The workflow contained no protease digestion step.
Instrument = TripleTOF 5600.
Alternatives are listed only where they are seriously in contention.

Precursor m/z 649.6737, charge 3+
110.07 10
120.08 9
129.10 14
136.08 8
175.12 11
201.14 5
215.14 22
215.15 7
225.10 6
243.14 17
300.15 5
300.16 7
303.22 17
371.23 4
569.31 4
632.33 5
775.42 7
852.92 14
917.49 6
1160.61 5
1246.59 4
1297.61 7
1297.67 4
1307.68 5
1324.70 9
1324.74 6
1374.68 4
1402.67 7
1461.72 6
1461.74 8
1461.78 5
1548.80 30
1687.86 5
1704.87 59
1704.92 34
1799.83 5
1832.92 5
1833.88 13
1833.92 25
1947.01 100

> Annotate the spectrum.
175.12: y1 +R, 303.22: y2 +K, 632.33: y5 +AEE, 1324.70: y10, 1461.74: y11 +H, 1548.80: y12 +S, 1704.87: y14 +GV, 1833.92: y15 +E, 243.14: b2 +LE, 300.16: b3 +G, 1160.61: y9-NH3, 1307.68: y10-NH3, 1687.86: y14-NH3, 1297.67: b11-H2O, 215.14: a2, 1947.01: p, 225.10: int SH, 110.07: Imm-H, 120.08: Imm-F

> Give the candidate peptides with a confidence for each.
LEGVSHFFRELAEEKR
Assignment confidence: 99%
Competing matches: n/a

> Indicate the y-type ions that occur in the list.
y1, y2, y5, y10, y11, y12, y14 and y15.

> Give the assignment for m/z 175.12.
That peak, m/z 175.12, is y1: the last residue (R), charge 1+.

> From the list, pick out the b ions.
b2 and b3.